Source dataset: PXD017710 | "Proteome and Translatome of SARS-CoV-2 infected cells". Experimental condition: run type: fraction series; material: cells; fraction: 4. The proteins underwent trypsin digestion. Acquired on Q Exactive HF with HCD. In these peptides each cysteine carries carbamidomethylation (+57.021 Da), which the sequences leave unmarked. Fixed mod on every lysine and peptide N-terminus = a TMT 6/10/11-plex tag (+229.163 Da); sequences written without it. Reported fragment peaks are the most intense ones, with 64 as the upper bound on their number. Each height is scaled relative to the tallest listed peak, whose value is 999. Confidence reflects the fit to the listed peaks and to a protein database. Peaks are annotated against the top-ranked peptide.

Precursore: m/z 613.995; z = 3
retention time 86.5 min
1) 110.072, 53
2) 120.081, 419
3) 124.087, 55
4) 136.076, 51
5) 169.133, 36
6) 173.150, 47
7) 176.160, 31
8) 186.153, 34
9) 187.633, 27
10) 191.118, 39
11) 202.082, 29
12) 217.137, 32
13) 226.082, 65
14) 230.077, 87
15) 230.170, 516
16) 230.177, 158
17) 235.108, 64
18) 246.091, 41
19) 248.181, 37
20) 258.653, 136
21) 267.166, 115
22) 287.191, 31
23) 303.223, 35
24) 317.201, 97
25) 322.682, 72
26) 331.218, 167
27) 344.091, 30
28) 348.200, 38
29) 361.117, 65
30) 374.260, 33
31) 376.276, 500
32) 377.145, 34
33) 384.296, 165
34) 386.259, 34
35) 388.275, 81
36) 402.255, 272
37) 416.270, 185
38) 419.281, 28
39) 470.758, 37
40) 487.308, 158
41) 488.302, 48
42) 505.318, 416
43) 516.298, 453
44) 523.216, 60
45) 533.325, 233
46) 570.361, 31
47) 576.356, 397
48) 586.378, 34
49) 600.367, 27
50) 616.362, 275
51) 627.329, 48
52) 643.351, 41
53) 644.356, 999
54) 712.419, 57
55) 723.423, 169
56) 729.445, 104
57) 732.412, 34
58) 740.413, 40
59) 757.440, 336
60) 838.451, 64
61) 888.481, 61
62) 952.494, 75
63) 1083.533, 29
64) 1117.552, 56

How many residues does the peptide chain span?
Residue count: 12.

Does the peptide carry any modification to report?
No modifications to list.

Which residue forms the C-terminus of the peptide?
K, that is, lysine.

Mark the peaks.
y1 +K = 376.276, y2 +E = 505.318, y3 +A = 576.356, y4 +F = 723.423, y5 +D = 838.451, y6 +N = 952.494, y7 +M = 1083.533, b1 +T = 331.218, b2 +A = 402.255, b3 +N = 516.298, b4 +Q = 644.356, b5 +L = 757.440, b6 +M = 888.481, b8 +ND = 1117.552, y2-H2O = 487.308, b4-NH3 = 627.329, b5-NH3 = 740.413, a1 = 303.223, a2 = 374.260, a3 = 488.302, a4 = 616.362, a5 = 729.445, int(ND-CO) = 202.082, int(ND) = 230.077, int(MN) = 246.091, int(MND) = 361.117, int(NDF) = 377.145, immonium F = 120.081, cleaved tag = 230.170

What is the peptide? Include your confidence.
TANQLMNDFAEK (99%)